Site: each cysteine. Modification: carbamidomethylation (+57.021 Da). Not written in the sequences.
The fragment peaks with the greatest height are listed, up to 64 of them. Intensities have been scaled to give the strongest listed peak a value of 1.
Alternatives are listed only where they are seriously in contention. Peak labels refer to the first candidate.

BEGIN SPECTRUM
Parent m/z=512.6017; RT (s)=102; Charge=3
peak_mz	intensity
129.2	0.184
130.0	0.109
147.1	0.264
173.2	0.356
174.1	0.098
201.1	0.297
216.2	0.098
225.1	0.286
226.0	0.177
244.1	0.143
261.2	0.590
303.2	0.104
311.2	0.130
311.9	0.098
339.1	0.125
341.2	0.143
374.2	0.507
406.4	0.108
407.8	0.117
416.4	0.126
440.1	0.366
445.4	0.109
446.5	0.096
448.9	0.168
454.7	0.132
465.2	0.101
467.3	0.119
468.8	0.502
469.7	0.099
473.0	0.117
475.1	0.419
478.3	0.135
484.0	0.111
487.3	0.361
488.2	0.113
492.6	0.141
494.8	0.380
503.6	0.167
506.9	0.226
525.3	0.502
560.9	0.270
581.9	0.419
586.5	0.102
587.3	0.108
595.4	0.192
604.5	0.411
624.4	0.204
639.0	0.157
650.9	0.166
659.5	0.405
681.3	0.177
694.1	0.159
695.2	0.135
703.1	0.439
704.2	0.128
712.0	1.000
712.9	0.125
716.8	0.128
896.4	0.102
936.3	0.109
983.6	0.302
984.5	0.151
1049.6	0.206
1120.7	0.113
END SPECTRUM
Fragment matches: y1 = 147.1 | y2 = 261.2 | y3 = 374.2 | y4 = 487.3 | y5 = 624.4 | y6 = 681.3 | y6^2+ = 341.2 | y8 = 896.4 | y8^2+ = 448.9 | y9 = 983.6 | y9^2+ = 492.6 | y10 = 1120.7 | y10^2+ = 560.9 | y11^2+ = 604.5 | y13^2+ = 712.0 | y13^3+ = 475.1 | b2 = 201.1 | b10^2+ = 525.3 | b11^2+ = 581.9 | b3-H2O = 311.2 | a2 = 173.2 | y2-NH3 or y4^2+ = 244.1 | prec-H2O^3+ = 506.9 | y4 isotope = 488.2 | y9 isotope = 984.5
Possible peptides:
1. LSQSHSNTGHIINK (prob. 99%)
Formula: C64H106N22O22; Calculated monoisotopic mass: 1534.7852 Da; Precursor error: -1.3 ppm; Intensity explained: 53%; Bond coverage: 12 of 13; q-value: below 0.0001; From protein: Caveolae-associated protein 4 (CAVIN4, Q5BKX8); Location: 75-88; Species: Homo sapiens

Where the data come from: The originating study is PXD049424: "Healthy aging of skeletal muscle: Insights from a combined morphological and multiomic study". Derived from Homo sapiens. The sample: material: skeletal muscle biopsy; clinical group: healthy (no neuromuscular disorder); extract: whole tissue protein lysate, tryptic digest. The proteins underwent trypsin digestion. Peptides were fragmented with HCD and the spectra were recorded on Orbitrap Fusion Lumos. Fragment m/z values are accurate only to about 0.5.